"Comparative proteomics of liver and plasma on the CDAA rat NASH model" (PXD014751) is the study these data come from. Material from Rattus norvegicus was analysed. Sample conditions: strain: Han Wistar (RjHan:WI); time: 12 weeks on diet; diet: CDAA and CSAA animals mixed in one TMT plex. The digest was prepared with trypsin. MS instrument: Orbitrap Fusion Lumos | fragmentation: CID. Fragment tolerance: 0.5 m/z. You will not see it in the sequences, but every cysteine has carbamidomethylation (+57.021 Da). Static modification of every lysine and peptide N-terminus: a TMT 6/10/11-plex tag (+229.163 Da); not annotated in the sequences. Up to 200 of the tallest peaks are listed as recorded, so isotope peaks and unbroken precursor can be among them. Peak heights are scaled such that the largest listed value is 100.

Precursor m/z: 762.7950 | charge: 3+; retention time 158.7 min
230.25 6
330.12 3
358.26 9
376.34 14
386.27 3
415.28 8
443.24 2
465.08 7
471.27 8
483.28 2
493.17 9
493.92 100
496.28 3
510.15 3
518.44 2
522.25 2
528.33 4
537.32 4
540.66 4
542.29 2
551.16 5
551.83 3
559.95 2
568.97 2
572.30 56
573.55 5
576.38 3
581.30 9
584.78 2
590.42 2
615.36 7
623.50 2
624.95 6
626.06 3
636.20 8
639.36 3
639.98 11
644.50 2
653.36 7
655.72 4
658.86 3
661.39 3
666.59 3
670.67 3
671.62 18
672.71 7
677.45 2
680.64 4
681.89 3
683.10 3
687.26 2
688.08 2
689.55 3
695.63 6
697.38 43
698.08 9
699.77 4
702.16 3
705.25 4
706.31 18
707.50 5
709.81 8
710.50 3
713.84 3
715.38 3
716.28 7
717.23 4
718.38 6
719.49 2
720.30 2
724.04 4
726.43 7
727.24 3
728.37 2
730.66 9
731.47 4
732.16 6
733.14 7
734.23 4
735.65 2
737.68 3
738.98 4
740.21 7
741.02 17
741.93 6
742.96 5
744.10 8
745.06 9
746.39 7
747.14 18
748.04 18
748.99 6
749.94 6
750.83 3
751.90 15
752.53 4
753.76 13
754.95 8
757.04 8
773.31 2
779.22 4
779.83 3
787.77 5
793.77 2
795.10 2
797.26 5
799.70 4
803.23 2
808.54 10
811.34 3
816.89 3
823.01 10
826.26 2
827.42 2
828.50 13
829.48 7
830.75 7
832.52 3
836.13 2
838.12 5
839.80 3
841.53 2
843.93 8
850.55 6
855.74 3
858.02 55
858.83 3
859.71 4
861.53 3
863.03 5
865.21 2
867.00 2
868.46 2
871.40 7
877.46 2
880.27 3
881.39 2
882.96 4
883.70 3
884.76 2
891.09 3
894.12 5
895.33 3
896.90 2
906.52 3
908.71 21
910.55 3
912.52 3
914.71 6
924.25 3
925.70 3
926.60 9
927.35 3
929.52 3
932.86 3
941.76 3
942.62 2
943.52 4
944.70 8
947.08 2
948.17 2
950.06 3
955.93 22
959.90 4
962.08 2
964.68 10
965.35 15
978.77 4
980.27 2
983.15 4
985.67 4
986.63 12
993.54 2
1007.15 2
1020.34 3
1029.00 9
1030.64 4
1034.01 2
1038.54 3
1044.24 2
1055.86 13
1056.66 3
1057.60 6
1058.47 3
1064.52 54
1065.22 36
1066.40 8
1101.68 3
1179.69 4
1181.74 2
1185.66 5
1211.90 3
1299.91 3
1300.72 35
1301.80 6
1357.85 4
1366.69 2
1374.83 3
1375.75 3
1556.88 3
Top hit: QITVSWLQDGKPVK
Reliability: 99%
Modified residues: only the fixed ones | Formula: C97[13C]12H179N22[15N]3O27 | Calculated mass: 2285.3716 Da | Intensity explained: 31% | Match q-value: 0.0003 | Observed mass: 2285.363 Da | Stretches of unproven order: T3-V4, S5-W6, G10-V13
Interpreted peaks:
y1	376.34
y5	986.63
y5 2+	493.92
y6	1101.68
y10 2+	808.54
y12 2+	908.71
y13 2+	965.35
b1	358.26
b2	471.27
b6	944.70
b7	1057.60
b8	1185.66
b9	1300.72
b6-H2O	926.60
y3 or b3	572.30
b4 or y8 2+	671.62
y11 2+ or b11 2+	858.02
b13 2+ or y13-H2O 2+	955.93
precursor-H2O 3+	757.04
b7 isotope	1058.47
b9 isotope	1301.80